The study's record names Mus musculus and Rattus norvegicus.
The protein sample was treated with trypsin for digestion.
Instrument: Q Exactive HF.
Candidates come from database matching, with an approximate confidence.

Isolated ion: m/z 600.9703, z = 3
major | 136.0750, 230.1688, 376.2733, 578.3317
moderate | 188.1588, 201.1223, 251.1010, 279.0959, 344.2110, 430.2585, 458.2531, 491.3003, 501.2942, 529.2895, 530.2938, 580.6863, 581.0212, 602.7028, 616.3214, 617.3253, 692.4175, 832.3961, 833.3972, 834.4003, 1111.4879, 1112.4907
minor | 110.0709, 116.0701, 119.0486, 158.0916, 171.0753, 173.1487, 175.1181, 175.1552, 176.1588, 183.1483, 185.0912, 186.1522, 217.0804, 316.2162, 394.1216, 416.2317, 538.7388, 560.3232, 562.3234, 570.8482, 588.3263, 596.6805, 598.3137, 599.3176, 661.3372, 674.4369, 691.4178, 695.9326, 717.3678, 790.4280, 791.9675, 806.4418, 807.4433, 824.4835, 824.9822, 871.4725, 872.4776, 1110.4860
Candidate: (tmt)-NNASTDYDLSDK(tmt)
Chance of being right: 0.99
PTMs: a TMT 6/10/11-plex tag on the N-terminus and a TMT 6/10/11-plex tag on K12 | Chemical formula: C70[13C]8H123N17[15N]2O29 | Precursor mass error: -2.9 ppm | Matched intensity: 56% | Bonds covered: 11 of 11
Interpreted peaks: Y immonium 136.0750, int(LS) 201.1223, int(TD) 217.0804, tag ion 230.1688, int(DY-CO) 251.1010, int(DY) 279.0959, a1 316.2162, b1 344.2110, y1 376.2733, int(DYD) 394.1216, a2 430.2585, b2 458.2531, y2 491.3003, a3 501.2942, b3 529.2895, y3-H2O 560.3232, y3 578.3317, a4 588.3263, b4-H2O 598.3137, b4 616.3214, y4 691.4178, b5 717.3678, y5 806.4418, b6 832.3961, b8 1110.4860